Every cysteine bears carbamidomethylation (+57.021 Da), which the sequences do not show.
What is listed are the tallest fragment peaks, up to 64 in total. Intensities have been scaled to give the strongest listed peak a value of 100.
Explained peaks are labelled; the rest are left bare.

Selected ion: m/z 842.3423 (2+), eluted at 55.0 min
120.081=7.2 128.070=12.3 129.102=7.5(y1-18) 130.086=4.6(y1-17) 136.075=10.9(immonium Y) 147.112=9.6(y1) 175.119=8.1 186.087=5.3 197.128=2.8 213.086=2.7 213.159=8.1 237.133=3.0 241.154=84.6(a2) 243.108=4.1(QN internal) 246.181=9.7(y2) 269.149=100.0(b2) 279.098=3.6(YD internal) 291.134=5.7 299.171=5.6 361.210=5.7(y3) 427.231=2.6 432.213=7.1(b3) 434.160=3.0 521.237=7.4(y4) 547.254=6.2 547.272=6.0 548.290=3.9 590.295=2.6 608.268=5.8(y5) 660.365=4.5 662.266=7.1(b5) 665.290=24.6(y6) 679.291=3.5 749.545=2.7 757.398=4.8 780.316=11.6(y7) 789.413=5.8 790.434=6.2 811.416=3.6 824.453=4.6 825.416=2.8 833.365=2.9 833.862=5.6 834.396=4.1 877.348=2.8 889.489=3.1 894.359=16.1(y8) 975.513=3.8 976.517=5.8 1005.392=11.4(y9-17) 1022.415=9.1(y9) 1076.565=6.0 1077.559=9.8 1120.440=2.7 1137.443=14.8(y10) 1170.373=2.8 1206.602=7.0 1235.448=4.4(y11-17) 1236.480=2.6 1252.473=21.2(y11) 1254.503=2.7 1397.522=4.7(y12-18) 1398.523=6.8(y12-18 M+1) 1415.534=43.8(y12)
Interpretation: [Delta:H(2)C(2)]-IEYDDQNDGSCDVK (70%); none of these (30%)
Neutral mass: 1682.670 Da

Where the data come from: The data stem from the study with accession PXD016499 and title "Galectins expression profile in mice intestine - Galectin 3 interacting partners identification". The analysed material came from Mus musculus. Experimental condition: strain: C57BL/6; material: jejunum enterocytes. Cleaved with trypsin. Fragmentation was done with HCD.